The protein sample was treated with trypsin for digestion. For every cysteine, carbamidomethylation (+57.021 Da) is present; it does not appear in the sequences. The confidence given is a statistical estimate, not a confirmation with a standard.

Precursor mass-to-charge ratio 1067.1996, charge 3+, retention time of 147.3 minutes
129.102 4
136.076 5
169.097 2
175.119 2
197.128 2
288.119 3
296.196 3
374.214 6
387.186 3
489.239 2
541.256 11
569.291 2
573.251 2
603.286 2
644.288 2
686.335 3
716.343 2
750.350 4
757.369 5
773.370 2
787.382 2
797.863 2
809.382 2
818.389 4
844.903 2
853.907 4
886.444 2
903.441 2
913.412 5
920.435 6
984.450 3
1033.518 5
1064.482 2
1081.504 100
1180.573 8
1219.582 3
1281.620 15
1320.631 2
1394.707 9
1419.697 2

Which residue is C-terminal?
That is arginine (R).

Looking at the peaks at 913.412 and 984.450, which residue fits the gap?
The difference is 71.038, which corresponds to alanine (A), residue mass 71.037.

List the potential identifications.
LKEDAEAYLGETVTDAVITVPAYFNDAQR 99%

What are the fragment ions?
136.076 [imm(Y)], 169.097 [internal-PA], 175.119 [y1], 197.128 [internal-VP], 288.119 [internal-GET], 374.214 [y3], 387.186 [internal-GETV], 489.239 [y4], 541.256 [y9^2], 603.286 [y5], 686.335 [b6], 750.350 [y6], 757.369 [b7], 809.382 [b15-H2O^2], 818.389 [b15^2], 844.903 [b16-H2O^2], 853.907 [b16^2], 903.441 [b17^2], 913.412 [y7], 920.435 [b8], 984.450 [y8], 1033.518 [b9], 1064.482 [y9-NH3], 1081.504 [y9], 1180.573 [y10], 1219.582 [b11], 1281.620 [y11], 1320.631 [b12], 1394.707 [y12], 1419.697 [b13]

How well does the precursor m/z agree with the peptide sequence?
Against the calculated m/z of 1067.1980, the error is +1.5 ppm.

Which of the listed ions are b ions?
b6, b7, b8, b9, b11, b12, b13, b15, b16 and b17.

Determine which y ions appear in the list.
y1, y3, y4, y5, y6, y7, y8, y9, y10, y11 and y12.

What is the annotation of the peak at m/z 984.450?
The ion at m/z 984.450 is y8, corresponding to the last 8 residues (AYFNDAQR), charge 1+.